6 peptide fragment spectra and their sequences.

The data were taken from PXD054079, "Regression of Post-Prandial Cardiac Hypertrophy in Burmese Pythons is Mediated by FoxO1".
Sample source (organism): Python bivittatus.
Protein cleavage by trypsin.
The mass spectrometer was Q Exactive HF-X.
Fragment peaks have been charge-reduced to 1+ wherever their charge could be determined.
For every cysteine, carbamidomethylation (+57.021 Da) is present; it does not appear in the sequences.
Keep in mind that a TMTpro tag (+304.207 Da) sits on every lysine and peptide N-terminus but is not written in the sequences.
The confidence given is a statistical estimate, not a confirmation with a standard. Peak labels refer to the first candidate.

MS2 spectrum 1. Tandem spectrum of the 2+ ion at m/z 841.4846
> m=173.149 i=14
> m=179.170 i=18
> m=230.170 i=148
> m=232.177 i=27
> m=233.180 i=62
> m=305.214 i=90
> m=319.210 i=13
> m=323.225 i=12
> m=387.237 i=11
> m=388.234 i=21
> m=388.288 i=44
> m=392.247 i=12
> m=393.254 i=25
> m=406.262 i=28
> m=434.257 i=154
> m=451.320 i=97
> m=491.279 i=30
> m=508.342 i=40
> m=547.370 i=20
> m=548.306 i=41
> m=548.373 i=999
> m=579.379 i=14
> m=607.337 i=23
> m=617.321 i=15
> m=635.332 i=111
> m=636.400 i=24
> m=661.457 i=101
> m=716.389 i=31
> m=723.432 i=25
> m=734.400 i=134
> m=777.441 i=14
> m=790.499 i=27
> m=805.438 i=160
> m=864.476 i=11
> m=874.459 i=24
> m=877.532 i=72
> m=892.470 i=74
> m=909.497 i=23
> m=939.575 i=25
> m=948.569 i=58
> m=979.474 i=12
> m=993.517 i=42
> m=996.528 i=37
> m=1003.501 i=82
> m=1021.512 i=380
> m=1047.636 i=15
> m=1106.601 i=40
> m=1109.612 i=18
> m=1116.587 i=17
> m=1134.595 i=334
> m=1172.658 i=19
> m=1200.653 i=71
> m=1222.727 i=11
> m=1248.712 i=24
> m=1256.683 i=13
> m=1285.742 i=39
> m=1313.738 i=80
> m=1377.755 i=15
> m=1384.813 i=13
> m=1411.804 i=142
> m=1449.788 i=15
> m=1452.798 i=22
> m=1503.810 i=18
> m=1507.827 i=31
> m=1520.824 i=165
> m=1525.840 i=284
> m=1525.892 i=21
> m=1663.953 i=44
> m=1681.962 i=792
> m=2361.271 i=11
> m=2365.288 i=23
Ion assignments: 451.320 y1 +K; 548.373 y2 +P; 661.457 y3 +I; 790.499 y4 +E; 877.532 y5 +S; 948.569 y6 +A; 1047.636 y7 +V; 1248.712 y10 +GGS; 434.257 b1 +E; 491.279 b2 +G; 548.306 b3 +G; 635.332 b4 +S; 734.400 b5 +V; 805.438 b6 +A; 892.470 b7 +S; 1021.512 b8 +E; 1134.595 b9 +I; 617.321 b4-18; 716.389 b5-18; 874.459 b7-18; 1003.501 b8-18; 1116.587 b9-18; 406.262 a1; 607.337 a4; 777.441 a6; 864.476 a7; 993.517 a8; 1106.601 a9; 1681.962 prec; 305.214 intact tag
Top candidate: EGGSVASEIPK (99%)
Monoisotopic mass: 1680.9543 Da | Bond coverage: 10 of 10

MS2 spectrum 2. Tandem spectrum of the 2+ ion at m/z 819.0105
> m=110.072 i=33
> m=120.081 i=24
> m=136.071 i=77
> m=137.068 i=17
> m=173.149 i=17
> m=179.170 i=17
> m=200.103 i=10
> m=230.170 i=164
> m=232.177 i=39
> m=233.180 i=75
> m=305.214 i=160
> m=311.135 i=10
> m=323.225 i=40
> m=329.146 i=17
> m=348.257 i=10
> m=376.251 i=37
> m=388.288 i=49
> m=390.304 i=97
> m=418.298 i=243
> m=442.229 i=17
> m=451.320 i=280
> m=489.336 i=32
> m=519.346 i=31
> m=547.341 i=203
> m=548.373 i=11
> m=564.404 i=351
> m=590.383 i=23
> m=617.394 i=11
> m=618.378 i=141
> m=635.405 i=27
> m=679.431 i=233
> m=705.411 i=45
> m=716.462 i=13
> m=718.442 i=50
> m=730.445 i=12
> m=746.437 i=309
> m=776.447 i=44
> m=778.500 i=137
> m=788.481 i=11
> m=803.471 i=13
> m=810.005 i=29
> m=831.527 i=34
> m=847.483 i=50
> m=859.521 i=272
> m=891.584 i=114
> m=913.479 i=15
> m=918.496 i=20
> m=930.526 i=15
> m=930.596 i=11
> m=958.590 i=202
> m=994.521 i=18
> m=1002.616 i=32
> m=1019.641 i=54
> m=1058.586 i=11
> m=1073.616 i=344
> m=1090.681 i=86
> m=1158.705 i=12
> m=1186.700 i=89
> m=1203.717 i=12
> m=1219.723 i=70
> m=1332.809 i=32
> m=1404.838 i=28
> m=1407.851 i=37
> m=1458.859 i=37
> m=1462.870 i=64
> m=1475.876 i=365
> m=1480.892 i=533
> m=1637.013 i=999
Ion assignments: 451.320 y1 +K; 564.404 y2 +L; 679.431 y3 +D; 778.500 y4 +V; 891.584 y5 +L; 1019.641 y6 +Q; 1090.681 y7 +A; 1219.723 y8 +E; 418.298 b1 +L; 547.341 b2 +E; 618.378 b3 +A; 746.437 b4 +Q; 859.521 b5 +L; 958.590 b6 +V; 1073.616 b7 +D; 1186.700 b8 +L; 1002.616 y6-17; 390.304 a1; 519.346 a2; 590.383 a3; 718.442 a4; 831.527 a5; 930.596 a6; 1158.705 a8; 810.005 prec-18(2+); 1637.013 prec; 200.103 int(AQ); 311.135 int(EAQ-18); 329.146 int(EAQ); 442.229 int(EAQL); 305.214 intact tag
Top candidate: LEAQLVDLK (99%)
Monoisotopic mass: 1636.0057 Da | Bond coverage: 8 of 8

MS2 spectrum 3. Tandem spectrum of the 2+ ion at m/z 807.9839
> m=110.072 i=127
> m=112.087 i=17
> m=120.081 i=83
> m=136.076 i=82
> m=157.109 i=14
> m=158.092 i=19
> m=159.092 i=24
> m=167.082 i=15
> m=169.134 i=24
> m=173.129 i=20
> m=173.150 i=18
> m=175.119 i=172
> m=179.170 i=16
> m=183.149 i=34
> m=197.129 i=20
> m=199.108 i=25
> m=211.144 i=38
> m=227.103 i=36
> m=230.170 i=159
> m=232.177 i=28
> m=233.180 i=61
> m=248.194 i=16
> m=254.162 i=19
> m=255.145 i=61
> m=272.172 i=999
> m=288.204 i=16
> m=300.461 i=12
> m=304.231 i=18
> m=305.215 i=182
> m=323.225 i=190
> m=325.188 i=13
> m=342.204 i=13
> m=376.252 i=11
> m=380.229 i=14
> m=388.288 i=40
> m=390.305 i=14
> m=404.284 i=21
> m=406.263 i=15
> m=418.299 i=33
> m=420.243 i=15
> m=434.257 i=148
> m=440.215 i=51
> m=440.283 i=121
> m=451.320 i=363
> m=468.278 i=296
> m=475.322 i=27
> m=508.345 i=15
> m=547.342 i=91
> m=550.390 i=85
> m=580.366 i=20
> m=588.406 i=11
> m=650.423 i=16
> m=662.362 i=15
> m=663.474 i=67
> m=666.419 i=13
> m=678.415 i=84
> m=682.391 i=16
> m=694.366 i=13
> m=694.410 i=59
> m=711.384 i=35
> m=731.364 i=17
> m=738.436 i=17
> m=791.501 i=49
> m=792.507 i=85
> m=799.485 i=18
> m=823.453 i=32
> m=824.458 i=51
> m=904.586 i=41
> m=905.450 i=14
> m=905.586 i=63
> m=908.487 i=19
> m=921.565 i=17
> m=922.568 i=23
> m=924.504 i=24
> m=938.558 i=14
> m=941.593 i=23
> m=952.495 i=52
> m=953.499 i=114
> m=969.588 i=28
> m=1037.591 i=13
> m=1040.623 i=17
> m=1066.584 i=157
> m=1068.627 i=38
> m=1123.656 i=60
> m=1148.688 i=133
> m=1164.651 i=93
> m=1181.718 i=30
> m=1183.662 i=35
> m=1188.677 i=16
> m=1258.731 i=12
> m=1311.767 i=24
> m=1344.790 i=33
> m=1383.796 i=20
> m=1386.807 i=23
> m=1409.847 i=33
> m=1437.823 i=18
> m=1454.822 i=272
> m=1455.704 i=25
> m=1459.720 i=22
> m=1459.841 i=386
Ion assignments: 451.320 y1 +K; 550.390 y2 +V; 663.474 y3 +L; 921.565 y5 +EE; 1068.627 y6 +F; 1181.718 y7 +L; 434.257 b1 +E; 547.342 b2 +L; 694.410 b3 +F; 823.453 b4 +E; 952.495 b5 +E; 1164.651 b7 +LV; 406.263 a1; 666.419 a3; 924.504 a5; 342.204 int(ELV); 120.081 imm F; 305.215 intact tag
Top candidate: ELFEELVK (99%)
Monoisotopic mass: 1613.9526 Da | Bond coverage: 7 of 7

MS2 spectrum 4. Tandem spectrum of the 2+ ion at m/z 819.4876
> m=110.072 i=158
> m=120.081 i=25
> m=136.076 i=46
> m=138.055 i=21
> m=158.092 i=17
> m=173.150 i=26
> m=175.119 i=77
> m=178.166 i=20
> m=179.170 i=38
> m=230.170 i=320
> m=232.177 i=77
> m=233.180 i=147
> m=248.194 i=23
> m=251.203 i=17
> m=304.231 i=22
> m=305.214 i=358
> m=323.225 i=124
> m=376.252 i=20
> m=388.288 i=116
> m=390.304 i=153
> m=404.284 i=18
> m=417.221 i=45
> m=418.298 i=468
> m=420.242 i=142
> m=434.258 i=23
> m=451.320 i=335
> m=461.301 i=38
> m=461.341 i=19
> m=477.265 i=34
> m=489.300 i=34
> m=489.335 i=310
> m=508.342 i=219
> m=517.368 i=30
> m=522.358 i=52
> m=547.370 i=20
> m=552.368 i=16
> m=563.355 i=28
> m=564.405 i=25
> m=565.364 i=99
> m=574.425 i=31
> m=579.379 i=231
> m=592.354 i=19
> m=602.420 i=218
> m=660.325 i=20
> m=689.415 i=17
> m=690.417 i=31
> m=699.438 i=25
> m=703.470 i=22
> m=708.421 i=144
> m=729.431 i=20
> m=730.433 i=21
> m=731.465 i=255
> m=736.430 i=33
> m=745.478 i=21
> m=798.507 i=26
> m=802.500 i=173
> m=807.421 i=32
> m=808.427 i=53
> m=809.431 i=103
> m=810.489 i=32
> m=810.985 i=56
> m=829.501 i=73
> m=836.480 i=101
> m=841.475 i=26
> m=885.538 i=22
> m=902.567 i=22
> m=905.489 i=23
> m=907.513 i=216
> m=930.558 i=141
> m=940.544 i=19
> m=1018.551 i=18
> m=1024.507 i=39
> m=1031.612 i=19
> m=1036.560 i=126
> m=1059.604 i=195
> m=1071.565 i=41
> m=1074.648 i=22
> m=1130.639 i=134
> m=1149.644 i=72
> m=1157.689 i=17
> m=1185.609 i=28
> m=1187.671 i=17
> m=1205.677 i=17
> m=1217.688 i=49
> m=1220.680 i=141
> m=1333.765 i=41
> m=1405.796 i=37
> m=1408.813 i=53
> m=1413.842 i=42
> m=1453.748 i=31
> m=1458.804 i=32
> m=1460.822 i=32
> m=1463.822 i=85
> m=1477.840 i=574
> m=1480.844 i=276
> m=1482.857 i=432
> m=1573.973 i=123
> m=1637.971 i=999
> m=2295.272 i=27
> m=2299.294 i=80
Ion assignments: 451.320 y1 +K; 508.342 y2 +G; 579.379 y3 +A; 708.421 y4 +E; 836.480 y5 +Q; 907.513 y6 +A; 1036.560 y7 +E; 1149.644 y8 +L; 1220.680 y9 +A; 418.298 b1 +L; 489.335 b2 +A; 602.420 b3 +L; 731.465 b4 +E; 802.500 b5 +A; 930.558 b6 +Q; 1059.604 b7 +E; 1130.639 b8 +A; 690.417 y4-18; 1018.551 y7-18; 390.304 a1; 461.341 a2; 574.425 a3; 703.470 a4; 902.567 a6; 1031.612 a7; 810.489 prec-18(2+); 1637.971 prec; 305.214 intact tag; 810.985 prec-18(2+) 13C
Top candidate: LALEAQEAGK (99%)
Monoisotopic mass: 1636.9645 Da | Bond coverage: 9 of 9

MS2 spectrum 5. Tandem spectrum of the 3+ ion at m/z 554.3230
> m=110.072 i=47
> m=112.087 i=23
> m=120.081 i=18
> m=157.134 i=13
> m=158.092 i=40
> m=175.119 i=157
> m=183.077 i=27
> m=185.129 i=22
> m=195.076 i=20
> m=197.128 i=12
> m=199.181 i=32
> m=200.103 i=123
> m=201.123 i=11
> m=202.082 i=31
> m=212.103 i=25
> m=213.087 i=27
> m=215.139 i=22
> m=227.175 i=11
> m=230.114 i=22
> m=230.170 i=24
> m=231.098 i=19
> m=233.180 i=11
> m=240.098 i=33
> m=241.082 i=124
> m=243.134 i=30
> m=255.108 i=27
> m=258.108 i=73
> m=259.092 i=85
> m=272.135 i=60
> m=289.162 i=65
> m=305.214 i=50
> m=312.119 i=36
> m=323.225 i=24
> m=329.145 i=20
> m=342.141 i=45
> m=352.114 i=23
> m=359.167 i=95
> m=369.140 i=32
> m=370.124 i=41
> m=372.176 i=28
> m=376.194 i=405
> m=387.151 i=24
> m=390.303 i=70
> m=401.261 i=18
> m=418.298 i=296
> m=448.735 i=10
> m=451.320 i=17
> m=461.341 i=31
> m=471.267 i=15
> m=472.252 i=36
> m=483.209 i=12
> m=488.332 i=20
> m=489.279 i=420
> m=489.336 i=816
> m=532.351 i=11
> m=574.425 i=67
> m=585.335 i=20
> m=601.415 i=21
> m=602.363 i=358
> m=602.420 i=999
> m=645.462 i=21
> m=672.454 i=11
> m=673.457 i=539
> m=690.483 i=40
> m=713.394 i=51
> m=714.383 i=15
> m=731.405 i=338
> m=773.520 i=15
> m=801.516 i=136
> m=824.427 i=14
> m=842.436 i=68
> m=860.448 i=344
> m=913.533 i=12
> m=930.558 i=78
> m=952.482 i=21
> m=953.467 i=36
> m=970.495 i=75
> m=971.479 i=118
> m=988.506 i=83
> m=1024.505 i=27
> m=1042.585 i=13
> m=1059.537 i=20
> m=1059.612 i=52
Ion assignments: 175.119 y1 +R; 289.162 y2 +N; 376.194 y3 +S; 489.279 y4 +I; 602.363 y5 +L; 731.405 y6 +E; 860.448 y7 +E; 988.506 y8 +Q; 1059.537 y9 +A; 418.298 b1 +L; 489.336 b2 +A; 602.420 b3 +L; 673.457 b4 +A; 801.516 b5 +Q; 930.558 b6 +E; 158.092 y1-17; 272.135 y2-17; 359.167 y3-17; 471.267 y4-18; 472.252 y4-17; 585.335 y5-17; 713.394 y6-18; 714.383 y6-17; 842.436 y7-18; 970.495 y8-18; 971.479 y8-17; 913.533 b6-17; 390.303 a1; 461.341 a2; 574.425 a3; 645.462 a4; 773.520 a5; 157.134 int(AL-28); 185.129 int(AL); 199.181 int(LI-28); 200.103 int(AQ); 201.123 int(IS); 202.082 int(SN); 215.139 int(EL-28); 227.175 int(LI); 230.114 int(QE-28); 231.098 int(EE-28); 240.098 int(QE-18); 241.082 int(EE-18); 243.134 int(EL); 258.108 int(QE); 259.092 int(EE); 329.145 int(AQE); 369.140 int(QEE-18); 372.176 int(EEL); 387.151 int(QEE); 112.087 imm R-17; 305.214 intact tag
Top candidate: LALAQEELISNR (99%)
Monoisotopic mass: 1659.9480 Da | Bond coverage: 11 of 11

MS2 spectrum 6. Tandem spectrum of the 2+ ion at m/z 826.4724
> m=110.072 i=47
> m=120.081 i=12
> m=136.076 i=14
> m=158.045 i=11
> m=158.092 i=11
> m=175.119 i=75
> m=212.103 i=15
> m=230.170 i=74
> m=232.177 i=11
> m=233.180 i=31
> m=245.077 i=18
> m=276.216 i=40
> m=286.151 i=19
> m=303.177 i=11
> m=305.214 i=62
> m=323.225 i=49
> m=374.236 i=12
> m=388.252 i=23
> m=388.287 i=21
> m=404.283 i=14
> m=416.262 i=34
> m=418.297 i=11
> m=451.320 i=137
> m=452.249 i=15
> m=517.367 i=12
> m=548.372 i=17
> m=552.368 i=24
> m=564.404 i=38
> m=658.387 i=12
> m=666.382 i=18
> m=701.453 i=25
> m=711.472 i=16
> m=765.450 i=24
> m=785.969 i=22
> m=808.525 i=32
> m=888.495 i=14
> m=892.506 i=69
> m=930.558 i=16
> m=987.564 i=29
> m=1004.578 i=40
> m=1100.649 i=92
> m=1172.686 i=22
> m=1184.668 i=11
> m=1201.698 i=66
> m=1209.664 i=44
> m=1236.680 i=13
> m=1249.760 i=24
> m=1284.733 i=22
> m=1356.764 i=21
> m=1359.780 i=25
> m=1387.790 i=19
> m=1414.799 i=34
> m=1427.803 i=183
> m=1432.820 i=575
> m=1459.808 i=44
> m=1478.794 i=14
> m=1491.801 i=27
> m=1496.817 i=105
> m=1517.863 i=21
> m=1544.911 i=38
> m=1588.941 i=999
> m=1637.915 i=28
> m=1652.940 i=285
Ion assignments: 175.119 y1 +R; 303.177 y2 +Q; 416.262 y3 +I; 658.387 y5 +LE; 452.249 b1 +M(ox); 666.382 b3 +TL; 765.450 b4 +V; 1236.680 b8; 158.092 y1-17; 286.151 y2-17; 701.453 b4-64; 930.558 b6-64; 1172.686 b8-64; 1459.808 b10-18; 305.214 intact tag
Top candidate: M(ox)TLVQTLEIQR (90%)
Monoisotopic mass: 1650.9299 Da | Bond coverage: 7 of 10